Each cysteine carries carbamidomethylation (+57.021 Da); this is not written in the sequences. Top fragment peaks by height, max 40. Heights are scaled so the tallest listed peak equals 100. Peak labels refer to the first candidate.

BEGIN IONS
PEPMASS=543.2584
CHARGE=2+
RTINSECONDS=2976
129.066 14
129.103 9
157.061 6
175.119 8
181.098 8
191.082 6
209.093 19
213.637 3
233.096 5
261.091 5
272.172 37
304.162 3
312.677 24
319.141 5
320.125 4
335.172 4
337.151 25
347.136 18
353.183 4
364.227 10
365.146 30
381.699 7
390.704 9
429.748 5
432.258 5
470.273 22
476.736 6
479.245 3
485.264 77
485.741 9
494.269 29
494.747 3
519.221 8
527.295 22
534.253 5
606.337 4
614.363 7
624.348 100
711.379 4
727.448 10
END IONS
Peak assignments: y1 = 175.12 | y2 = 304.16 | y3 = 432.26 | b2 = 261.09 | y5-98 = 614.36 | y6-98 = 727.45 | y6-98(2+) = 364.23 | y7-98(2+) = 429.75 | a2 = 233.10 | p-98(2+) = 494.27 | p-18(2+) = 534.25
Top hit: EMIS(ph)LKER, very strong, 99%
Chemical formula: C42H77N12O17PS
Precursor mass error: +3.2 ppm
Share of listed intensity explained: 16%
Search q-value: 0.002
Neutral mass: 1084.502 Da
Stretches of unproven order: E1-M2, I3-L5

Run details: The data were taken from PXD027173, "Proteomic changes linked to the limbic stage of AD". Sample from Homo sapiens. Recorded for this sample: material: brain tissue, entorhinal cortex; clinical group: Alzheimer's disease (Braak stage III-IV); extract: Fe(III)-IMAC phosphopeptide enrichment. Protease: trypsin. Fragmentation: HCD; instrument: Q Exactive HF.